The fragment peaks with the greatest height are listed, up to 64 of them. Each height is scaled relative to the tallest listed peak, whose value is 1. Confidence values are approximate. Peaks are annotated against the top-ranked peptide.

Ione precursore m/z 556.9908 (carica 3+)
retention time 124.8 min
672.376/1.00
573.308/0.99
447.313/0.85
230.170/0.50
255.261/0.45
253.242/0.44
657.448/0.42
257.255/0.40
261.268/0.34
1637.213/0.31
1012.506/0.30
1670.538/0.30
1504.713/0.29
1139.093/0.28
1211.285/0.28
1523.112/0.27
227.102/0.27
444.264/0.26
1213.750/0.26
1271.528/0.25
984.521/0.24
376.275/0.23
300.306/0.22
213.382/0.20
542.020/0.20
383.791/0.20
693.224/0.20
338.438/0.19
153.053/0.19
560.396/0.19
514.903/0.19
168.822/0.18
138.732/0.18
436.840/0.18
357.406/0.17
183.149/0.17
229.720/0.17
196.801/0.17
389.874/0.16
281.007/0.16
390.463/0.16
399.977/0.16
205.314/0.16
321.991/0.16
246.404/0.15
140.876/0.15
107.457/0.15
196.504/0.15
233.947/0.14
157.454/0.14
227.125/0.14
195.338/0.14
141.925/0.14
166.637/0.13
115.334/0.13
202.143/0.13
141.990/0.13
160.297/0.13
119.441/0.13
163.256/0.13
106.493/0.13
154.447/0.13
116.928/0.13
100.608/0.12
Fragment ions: y1 (376.275), y2 (447.313), y3 (560.396), y4 (657.448), b2 (444.264), b3 (573.308), b4 (672.376), b7 (1012.506), a7 (984.521), whole tag (230.170)
Best candidate: [TMT6plex]-DVEVPENPIAK[TMT6plex] [firm]
Modified residues: a TMT 6/10/11-plex tag on the N-terminus and a TMT 6/10/11-plex tag on K11
Formula: C69[13C]8H127N15[15N]2O23
Calculated monoisotopic mass: 1667.9500 Da
Error: +0.4 ppm
Source protein: Uncharacterized protein (MGAL_10B075153, A0A8B6F817)
Protein positions: 19-29
Residues the ladder does not order: D1-V2, P5-N7

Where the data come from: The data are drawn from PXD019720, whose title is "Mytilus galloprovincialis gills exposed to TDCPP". Sampled organism(s): Mytilus galloprovincialis. Digestion enzyme: trypsin. Acquisition was done on LTQ Orbitrap Elite.